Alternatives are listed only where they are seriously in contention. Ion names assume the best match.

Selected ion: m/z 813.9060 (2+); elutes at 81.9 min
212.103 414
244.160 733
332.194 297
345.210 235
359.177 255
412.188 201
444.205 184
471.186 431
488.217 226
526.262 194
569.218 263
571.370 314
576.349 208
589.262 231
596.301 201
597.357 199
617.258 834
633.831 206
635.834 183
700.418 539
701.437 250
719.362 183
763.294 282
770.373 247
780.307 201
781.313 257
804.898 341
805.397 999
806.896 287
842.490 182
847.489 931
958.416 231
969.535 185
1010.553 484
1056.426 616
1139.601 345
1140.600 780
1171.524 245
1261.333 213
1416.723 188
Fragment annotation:
* 212.103 = b2
* 345.210 = y3
* 359.177 = b3
* 471.186 = b4-NH3
* 488.217 = b4
* 569.218 = FEEY internal
* 571.370 = y5
* 589.262 = a5
* 617.258 = b5
* 700.418 = y6
* 763.294 = b6-NH3
* 780.307 = b6
* 804.898 = p-H2O++
* 805.397 = p-NH3++
* 847.489 = y7
* 1010.553 = y8
* 1056.426 = b8
* 1139.601 = y9
Likeliest peptide: PNFEEYFEILTPK, 99%
PTMs: none
Chemical formula: C78H111N15O23
Monoisotopic mass: 1625.7977 Da
Mass error: -0.2 ppm
From protein: Guanylate cyclase soluble subunit alpha-1 (GUCY1A1, Q02108)
Location: 318-330
Taxon: Homo sapiens

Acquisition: The biological source of the sample is Homo sapiens. Sample details: material: esophagogastric junction tissue. Digestion enzyme: trypsin. MS/MS acquired on autoflex.